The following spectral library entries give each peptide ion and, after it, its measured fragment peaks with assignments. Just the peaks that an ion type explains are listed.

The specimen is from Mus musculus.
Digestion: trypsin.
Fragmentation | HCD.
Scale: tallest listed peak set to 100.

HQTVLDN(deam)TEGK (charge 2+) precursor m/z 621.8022
147.113 47% y1, 204.134 64% y2, 249.098 42% b2-NH3, 266.125 100% b2, 315.166 21% y3-H2O, 434.225 57% y4, 544.267 26% y10-H2O^2+, 549.252 34% y5,
579.326 25% b5, 664.279 27% y6, 694.353 24% b6, 777.364 33% y7, 809.381 12% b7, 977.481 80% y9, 1039.466 10% b9, 1088.514 12% y10-NH3,
1105.531 37% y10
Estimated confidence: 99%

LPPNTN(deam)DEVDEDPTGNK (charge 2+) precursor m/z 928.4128
183.149 36% a2, 211.144 20% b2, 212.103 4% int(PN), 261.155 4% y2, 318.177 6% y3, 498.266 5% y5-H2O, 499.253 5% y5-NH3, 516.277 76% y5,
525.233 13% int(PPNTN(deam)), 631.306 5% y6, 760.347 12% y7, 823.348 16% y15^2+, 862.870 6% y16-H2O^2+, 871.871 100% y16^2+, 875.381 4% y8, 1103.489 6% y10,
1218.513 17% y11, 1225.533 5% b11, 1333.546 11% y12, 1434.582 5% y13, 1627.674 3% y15-H2O, 1628.664 9% y15-NH3, 1645.684 49% y15
Estimated confidence: 99%

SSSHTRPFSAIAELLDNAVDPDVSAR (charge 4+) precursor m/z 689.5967
171.113 4% int(AV), 175.119 11% y1, 201.123 4% int(LD-CO), 229.118 7% int(LD), 230.077 10% int(DN), 322.672 25% y6^2+, 432.256 17% y4, 529.756 13% b10^2+,
586.297 22% b11^2+, 621.813 21% b12^2+, 633.320 22% b18^3+, 644.336 100% y6, 686.336 90% b13^2+, 733.874 10% b14-H2O^2+, 742.878 45% b14^2+, 759.361 69% y7,
799.422 14% b15^2+, 856.934 30% b16^2+, 858.431 38% y8, 913.958 12% b17^2+, 929.466 4% y9, 949.478 17% b18^2+, 1058.500 4% b10, 1371.666 10% b13
Estimated confidence: 99%

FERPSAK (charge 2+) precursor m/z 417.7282
147.113 60% y1, 218.150 21% y2, 249.123 19% a2, 277.119 8% b2, 402.235 16% y4, 408.723 10% precursor-H2O^2+, 409.216 11% precursor-NH3^2+, 433.219 26% b3,
541.311 10% y5-NH3, 558.336 25% y5, 589.310 12% a5, 599.294 9% b5-H2O, 617.306 31% b5, 660.347 100% a6, 669.367 13% y6-H2O, 687.378 42% y6,
688.338 67% b6
Estimated confidence: 98%

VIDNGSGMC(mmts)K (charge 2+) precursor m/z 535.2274
147.113 3% y1, 185.165 61% a2, 201.123 1% int(ID-CO), 213.160 14% b2, 229.118 2% int(ID), 296.110 6% y2, 328.186 3% b3, 427.150 3% y3,
484.171 5% y4, 485.693 1% y9^2+, 571.204 4% y5, 628.225 11% y6, 725.241 2% y7-NH3, 742.267 20% y7, 839.283 5% y8-H2O, 840.269 10% y8-NH3,
857.294 100% y8, 953.354 1% y9-NH3, 970.378 18% y9
Estimated confidence: 99%

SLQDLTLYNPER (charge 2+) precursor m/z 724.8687
173.128 49% a2, 175.119 14% y1, 201.123 24% b2, 215.139 4% int(LT), 216.098 4% int(QD-CO), 242.150 4% int(LQ), 244.093 30% int(QD), 312.156 5% b3-NH3,
329.181 9% b3, 357.177 13% int(LQD), 384.188 7% y3-NH3, 401.214 31% y3, 426.198 6% b4-H2O, 444.209 21% b4, 498.228 6% y4-NH3, 515.258 37% y4,
529.299 5% a5, 539.282 6% b5-H2O, 557.296 6% b5, 615.809 24% y10-H2O^2+, 624.815 66% y10^2+, 640.329 5% b6-H2O, 658.339 4% b6, 678.321 66% y5,
791.404 53% y6, 892.452 100% y7, 1005.536 36% y8, 1120.563 57% y9, 1231.606 9% y10-NH3, 1248.622 27% y10
Estimated confidence: 90%